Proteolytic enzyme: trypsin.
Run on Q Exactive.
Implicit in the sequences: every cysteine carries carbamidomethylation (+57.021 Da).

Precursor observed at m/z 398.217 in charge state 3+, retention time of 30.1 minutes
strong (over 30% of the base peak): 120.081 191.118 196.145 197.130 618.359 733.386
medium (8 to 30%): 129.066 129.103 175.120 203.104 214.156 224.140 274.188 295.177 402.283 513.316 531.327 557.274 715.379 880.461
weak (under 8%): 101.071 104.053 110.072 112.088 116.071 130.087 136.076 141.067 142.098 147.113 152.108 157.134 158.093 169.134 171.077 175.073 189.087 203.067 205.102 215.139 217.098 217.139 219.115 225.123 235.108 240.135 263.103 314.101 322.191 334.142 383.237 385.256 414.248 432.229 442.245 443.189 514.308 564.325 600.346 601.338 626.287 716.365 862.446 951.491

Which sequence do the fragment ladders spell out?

From precursor m/z 398.217 and charge 3+, the neutral mass comes to 1191.629 Da.

y series (read from the C-terminus; start 19.018, water plus a proton):
y1 175.120: +156.102 = R
y2 274.188: +99.068 = V
y3 402.283: +128.095 = K
y4 531.327: +129.044 = E
y5 618.359: +87.032 = S
y6 733.386: +115.027 = D
y7 880.461: +147.075 = F
y8 951.491: +71.030 = A
From the last y ion to the intact peptide (MH+): 241.15 = a gap that fits L/I + Q (order open)

These singly charged ions give only part of the sequence: [241.15]AFDSEKVR.

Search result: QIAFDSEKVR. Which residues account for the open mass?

QI accounts for the 241.15 gap (calc. 241.143).
The peptide's calculated mass is 1191.625 Da.

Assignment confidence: 99%
Identified fragments: 175.12 y1, 274.19 y2, 402.28 y3, 531.33 y4, 618.36 y5, 733.39 y6, 880.46 y7, 951.49 y8, 158.09 y1-NH3, 385.26 y3-NH3, 513.32 y4-H2O, 600.35 y5-H2O, 601.34 y5-NH3, 715.38 y6-H2O, 716.37 y6-NH3, 862.45 y7-H2O, 224.14 b2-H2O, 225.12 b2-NH3, 295.18 b3-H2O, 442.25 b4-H2O, 557.27 b5-H2O, 101.07 a1, 214.16 a2, 175.07 internal DS-CO, 191.12 internal AF-CO, 203.07 internal DS, 219.12 internal AF, 235.11 internal FD-CO, 263.10 internal FD, 334.14 internal AFD, 112.09 imm. R-NH3, 120.08 imm. F